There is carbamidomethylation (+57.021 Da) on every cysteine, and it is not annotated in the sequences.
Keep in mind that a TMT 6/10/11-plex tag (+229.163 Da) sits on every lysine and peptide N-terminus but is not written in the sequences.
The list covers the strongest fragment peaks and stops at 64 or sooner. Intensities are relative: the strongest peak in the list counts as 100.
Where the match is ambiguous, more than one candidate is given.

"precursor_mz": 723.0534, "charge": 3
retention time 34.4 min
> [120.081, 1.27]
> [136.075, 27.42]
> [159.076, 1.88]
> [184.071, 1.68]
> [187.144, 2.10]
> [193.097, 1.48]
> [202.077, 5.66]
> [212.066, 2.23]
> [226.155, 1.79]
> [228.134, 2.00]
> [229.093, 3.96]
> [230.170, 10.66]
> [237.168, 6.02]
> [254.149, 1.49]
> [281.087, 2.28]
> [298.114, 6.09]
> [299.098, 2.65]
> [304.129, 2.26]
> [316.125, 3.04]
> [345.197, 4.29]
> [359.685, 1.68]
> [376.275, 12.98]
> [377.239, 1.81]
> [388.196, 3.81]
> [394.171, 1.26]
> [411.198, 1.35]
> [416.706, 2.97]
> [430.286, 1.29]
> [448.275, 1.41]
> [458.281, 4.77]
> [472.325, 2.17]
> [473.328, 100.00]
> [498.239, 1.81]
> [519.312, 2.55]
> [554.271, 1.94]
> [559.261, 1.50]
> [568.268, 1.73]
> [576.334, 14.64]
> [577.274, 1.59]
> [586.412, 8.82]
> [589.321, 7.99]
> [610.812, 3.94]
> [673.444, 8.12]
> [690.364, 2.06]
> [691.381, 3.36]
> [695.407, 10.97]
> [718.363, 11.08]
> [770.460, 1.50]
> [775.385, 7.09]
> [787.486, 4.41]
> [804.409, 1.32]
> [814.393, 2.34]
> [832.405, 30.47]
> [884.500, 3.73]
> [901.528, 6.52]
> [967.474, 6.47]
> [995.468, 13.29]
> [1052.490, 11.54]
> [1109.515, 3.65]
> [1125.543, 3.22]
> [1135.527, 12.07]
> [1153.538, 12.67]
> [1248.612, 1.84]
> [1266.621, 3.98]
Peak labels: 376.275 is y1; 473.328 is y2; 237.168 is y2++; 586.412 is y3; 673.444 is y4; 787.486 is y5; 901.528 is y6; 345.197 is b1; 458.281 is b2; 589.321 is b3; 718.363 is b4; 775.385 is b5; 832.405 is b6; 995.468 is b7; 1052.490 is b8; 1153.538 is b9; 1266.621 is b10; 770.460 is y5-NH3; 884.500 is y6-NH3; 814.393 is b6-H2O; 1135.527 is b9-H2O; 1248.612 is b10-H2O; 430.286 is a2; 690.364 is a4; 804.409 is a6; 967.474 is a7; 1125.543 is a9; 159.076 is GT internal; 228.134 is IN internal; 229.093 is NN internal; 298.114 is NNS-H2O internal; 316.125 is NNS internal; 136.075 is immonium Y; 230.170 is tag ion
Candidate: DLMEGGYGTINNSLPK - firm
Modifications: only the fixed ones
Calculated monoisotopic mass: 2166.1396 Da
Matched intensity: 79%
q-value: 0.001
Residues the ladder does not order: none

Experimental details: The sample originates from Chryseobacterium sp. P567. Experimental condition: strain: WX1; material: cells; time: 24 h; medium: doxycycline degradation medium. Proteins were digested with trypsin. Mass spectrometer: Orbitrap Exploris 480. Fragmentation method: HCD.